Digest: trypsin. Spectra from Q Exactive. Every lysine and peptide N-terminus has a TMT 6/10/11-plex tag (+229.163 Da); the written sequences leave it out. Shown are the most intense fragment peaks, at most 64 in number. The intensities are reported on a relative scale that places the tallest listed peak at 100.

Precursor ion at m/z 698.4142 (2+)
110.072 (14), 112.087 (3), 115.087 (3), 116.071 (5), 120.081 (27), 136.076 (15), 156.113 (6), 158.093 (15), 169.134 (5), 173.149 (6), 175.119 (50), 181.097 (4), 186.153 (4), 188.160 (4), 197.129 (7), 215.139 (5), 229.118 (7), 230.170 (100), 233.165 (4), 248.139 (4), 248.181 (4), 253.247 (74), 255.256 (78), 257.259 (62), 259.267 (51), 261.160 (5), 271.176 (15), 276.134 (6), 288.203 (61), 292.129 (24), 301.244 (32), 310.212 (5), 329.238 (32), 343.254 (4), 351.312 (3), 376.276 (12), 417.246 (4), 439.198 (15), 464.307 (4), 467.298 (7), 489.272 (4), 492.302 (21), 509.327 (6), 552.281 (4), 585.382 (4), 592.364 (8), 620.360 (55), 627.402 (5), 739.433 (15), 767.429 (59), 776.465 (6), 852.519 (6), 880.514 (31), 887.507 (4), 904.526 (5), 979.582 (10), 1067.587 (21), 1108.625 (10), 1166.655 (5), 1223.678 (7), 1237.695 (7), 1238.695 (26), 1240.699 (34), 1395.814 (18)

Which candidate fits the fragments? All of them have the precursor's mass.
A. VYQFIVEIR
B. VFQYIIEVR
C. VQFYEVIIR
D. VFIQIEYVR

Answer: A, VYQFIVEIR. The matched b and y ions number 13 for A, 5 for B, 6 for C and 3 for D.

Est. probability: 0.99
Fragment ions:
Imm-R-NH3 112.09
Imm-F 120.08
Imm-Y 136.08
y1-NH3 158.09
y1 175.12
int(VE) 229.12
whole tag 230.17
int(FI-CO) 233.17
int(QF-CO) 248.14
int(FI) 261.16
y2-NH3 271.18
int(QF) 276.13
y2 288.20
int(YQ) 292.13
a1 301.24
b1 329.24
y3 417.25
int(YQF) 439.20
a2 464.31
int(FIVE) 489.27
b2 492.30
int(YQFI) 552.28
a3 592.36
b3 620.36
a4 739.43
b4 767.43
y6 776.47
a5 852.52
b5 880.51
y7-NH3 887.51
y7 904.53
b6 979.58
y8 1067.59
b7 1108.63
precursor 1395.81